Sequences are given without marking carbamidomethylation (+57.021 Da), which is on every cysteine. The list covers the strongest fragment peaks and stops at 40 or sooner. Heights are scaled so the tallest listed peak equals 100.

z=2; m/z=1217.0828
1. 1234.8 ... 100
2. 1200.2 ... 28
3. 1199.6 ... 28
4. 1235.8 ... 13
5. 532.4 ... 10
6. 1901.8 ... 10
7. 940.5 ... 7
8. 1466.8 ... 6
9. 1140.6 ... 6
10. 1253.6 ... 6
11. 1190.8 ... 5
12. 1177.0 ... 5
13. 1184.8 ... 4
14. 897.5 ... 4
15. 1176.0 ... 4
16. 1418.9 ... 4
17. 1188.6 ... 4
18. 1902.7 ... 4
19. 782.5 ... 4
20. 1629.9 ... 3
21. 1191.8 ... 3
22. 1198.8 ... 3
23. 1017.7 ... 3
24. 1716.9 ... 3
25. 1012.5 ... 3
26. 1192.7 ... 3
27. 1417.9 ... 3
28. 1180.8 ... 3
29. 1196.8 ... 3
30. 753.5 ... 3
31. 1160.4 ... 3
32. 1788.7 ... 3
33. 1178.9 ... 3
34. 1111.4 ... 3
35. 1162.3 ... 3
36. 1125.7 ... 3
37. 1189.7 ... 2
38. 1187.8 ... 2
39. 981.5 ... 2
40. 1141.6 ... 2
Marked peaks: 532.4 is y4+, 782.5 is y6+, 897.5 is y7+, 940.5 is y16++, 1012.5 is y8+, 1140.6 is y9+, 1141.6 is y9+ M+1, 1162.3 is b10-H2O+, 1253.6 is y10+, 1466.8 is y13+, 1629.9 is y14+, 1716.9 is y15+, 1788.7 is b15+, 1901.8 is b16+, 1902.7 is b16+ M+1
Rank 1: YFQN(deam)YSYGGVIQDDHIPFLR - 70%; alternatively YFQ(deam)NYSYGGVIQDDHIPFLR - 25%
Localization is not certain.
Protein: Glutaminyl-peptide cyclotransferase (QPCT, Q16769)
Position in protein: 293-312
Organism: Homo sapiens

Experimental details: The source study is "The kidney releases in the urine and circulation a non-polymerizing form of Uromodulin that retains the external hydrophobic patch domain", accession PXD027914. Material from Homo sapiens was analysed. The protease here was trypsin. Fragmentation was done with CID. Fragment m/z values are accurate only to about 0.5.